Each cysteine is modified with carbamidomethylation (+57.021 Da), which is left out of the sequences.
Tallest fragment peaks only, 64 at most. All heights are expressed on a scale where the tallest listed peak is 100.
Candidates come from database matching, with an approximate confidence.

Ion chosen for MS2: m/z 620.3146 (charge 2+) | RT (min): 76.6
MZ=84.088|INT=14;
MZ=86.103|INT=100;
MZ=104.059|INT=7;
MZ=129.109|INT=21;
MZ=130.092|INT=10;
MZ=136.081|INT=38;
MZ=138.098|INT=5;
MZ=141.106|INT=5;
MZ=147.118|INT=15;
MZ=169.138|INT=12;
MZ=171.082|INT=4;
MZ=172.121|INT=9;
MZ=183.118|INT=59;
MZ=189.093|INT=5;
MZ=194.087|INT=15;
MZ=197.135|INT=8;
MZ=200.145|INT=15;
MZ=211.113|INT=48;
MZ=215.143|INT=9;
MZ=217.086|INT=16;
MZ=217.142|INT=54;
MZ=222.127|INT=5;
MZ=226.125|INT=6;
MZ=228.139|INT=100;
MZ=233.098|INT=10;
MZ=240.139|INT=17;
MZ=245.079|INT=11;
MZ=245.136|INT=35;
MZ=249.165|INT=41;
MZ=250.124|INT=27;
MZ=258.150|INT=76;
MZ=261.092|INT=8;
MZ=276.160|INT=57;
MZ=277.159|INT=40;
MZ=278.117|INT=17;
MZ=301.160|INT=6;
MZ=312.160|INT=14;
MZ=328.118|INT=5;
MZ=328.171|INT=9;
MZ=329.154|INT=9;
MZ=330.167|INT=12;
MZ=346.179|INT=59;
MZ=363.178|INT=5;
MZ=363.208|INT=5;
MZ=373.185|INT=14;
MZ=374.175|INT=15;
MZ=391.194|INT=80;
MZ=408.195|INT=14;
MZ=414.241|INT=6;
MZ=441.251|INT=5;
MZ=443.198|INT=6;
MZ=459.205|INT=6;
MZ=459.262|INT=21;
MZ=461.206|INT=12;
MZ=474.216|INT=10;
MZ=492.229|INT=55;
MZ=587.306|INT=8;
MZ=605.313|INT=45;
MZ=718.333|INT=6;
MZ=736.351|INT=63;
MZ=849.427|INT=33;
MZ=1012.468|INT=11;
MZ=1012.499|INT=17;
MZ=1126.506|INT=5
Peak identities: b2+ (228.139), b3+ (391.194), y2-H2O+ (258.150), y6+ (736.351), int. MLT (346.179), y2+ (276.160), y4+ (492.229), b2-NH3+ (211.113), y5+ (605.313), int. YL (277.159), b7+ (849.427), int. LMLT (459.262), int. NY (278.117), y8+ (1012.499), a2+ (200.145), y1+ (147.118), b3-NH3+ (374.175), int. LTD-H2O (312.160), b3-H2O+ (373.185), int. YLM (408.195), int. LTD (330.167), int. MLTD (461.206), int. DE (245.079), y4-H2O+ (474.216), int. LT (215.143), int. MLT-H2O (328.171), y5-H2O+ (587.306), int. LTDE (459.205), y6-H2O+ (718.333), a3+ (363.208), y9+ (1126.506)
Plausible peptides:
1. LNYLMLTDEK (confidence 99%)
Elemental formula: C55H90N12O18S | Calculated monoisotopic mass: 1238.6217 Da | Share of listed intensity explained: 60% | Bond coverage: 9 of 9 | Source protein: Chaperone protein HtpG (htpG, P56116) | Order not shown by the fragments: none

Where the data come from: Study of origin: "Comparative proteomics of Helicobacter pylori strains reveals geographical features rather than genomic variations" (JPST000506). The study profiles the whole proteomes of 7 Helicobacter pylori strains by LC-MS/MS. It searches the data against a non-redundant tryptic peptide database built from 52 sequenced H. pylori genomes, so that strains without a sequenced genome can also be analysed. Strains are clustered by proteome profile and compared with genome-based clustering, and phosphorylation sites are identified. Sample conditions: organism: Helicobacter pylori. Peptides were generated by digestion with trypsin.